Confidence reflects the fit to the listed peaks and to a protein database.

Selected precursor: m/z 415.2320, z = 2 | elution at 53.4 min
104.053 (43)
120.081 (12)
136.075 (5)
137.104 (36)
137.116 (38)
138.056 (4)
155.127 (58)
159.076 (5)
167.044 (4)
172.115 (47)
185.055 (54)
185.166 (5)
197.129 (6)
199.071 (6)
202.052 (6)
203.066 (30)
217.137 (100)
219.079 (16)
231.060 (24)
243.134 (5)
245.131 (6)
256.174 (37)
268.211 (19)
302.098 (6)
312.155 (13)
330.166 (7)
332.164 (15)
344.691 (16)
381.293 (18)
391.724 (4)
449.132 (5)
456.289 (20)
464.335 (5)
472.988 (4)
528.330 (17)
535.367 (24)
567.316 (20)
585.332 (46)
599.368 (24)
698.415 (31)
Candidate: MIGPTIPT [70%]
Measured neutral mass: 828.449 Da
Assignments: {"104.053": "imm(M)", "217.137": "a(2)+", "245.131": "b(2)+", "567.316": "y(6)-H2O+", "585.332": "y(6)+", "698.415": "y(7)+"}

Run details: Biological source: Homo sapiens. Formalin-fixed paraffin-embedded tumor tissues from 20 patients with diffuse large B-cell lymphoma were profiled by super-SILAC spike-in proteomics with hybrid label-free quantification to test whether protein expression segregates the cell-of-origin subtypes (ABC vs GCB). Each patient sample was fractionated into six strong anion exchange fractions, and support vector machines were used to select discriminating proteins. Recorded for this sample: material: formalin-fixed paraffin-embedded tumor tissue; clinical group: diffuse large B-cell lymphoma; mixed: patient tumor and super-SILAC cell line standard; extract: tryptic peptides, strong anion exchange fractionation. Tandem mass spectra were obtained by HCD.